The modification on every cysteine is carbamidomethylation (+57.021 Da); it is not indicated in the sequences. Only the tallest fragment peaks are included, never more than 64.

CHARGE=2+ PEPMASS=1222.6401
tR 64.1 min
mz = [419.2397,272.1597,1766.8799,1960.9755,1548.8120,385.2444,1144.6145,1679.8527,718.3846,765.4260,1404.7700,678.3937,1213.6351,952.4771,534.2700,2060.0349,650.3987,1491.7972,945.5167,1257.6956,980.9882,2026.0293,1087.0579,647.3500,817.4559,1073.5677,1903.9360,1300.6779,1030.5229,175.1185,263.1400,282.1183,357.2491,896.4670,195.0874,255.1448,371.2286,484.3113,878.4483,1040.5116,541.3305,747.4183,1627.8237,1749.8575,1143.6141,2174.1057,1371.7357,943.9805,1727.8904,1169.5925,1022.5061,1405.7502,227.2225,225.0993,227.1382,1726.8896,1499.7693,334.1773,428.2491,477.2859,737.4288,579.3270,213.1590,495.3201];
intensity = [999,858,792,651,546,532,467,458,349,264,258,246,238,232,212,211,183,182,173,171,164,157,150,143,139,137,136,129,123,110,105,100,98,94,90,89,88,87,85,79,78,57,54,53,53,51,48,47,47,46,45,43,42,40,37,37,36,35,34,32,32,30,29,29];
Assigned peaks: {"y1": 175.12, "y3": 419.24, "y4": 534.27, "y5": 647.35, "y6": 718.38, "y7": 817.46, "y8": 945.52, "y9": 1073.57, "y10": 1144.61, "y11": 1257.70, "y12": 1404.77, "y13": 1491.80, "y14": 1548.81, "y15": 1679.85, "y16": 1766.88, "y17": 1903.94, "y17^2": 952.48, "y18": 1960.98, "y18^2": 980.99, "y19": 2060.03, "y19^2": 1030.52, "y21^2": 1143.61, "b3": 272.16, "b4": 385.24, "b5": 484.31, "b6": 541.33, "b7": 678.39, "b8": 765.43, "b9": 896.47, "b11": 1040.51, "b13": 1300.68, "b15": 1499.77, "b16": 1627.82, "b17": 1726.89, "b20": 2026.03, "b21^2": 1087.06, "y2-17": 255.14, "y16-17": 1749.86, "b8-18": 747.42, "b9-18": 878.45, "b11-18": 1022.51, "b12-18": 1169.59, "a4": 357.25, "a7": 650.40, "a8": 737.43, "p-18^2": 1213.64, "int(GH)": 195.09, "int(LV)": 213.16, "int(HS)": 225.10, "int(GHS)": 282.12, "b17+i": 1727.89}
Putative IDs:
1. SAILVGHSMGSFIAQQVALDFPR, very high, 99%
Elemental formula: C110H174N30O31S | Calculated monoisotopic mass: 2443.2682 Da | Explained intensity: 95% | Bond coverage: 21 of 22 | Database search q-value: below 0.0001 | From protein: Hydrolase, alpha/beta fold family (MXAN_0201, Q1DFU0) | Taxon: Myxococcus xanthus

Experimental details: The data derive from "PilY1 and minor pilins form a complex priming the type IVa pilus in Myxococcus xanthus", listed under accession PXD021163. The sample material stems from Myxococcus xanthus DK 1622. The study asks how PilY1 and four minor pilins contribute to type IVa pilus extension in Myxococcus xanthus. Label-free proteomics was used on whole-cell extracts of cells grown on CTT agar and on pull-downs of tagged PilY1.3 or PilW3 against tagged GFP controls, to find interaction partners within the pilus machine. Experimental condition: strain: DK1622 derivative. Proteolysis was carried out with trypsin. MS/MS acquired on Q Exactive.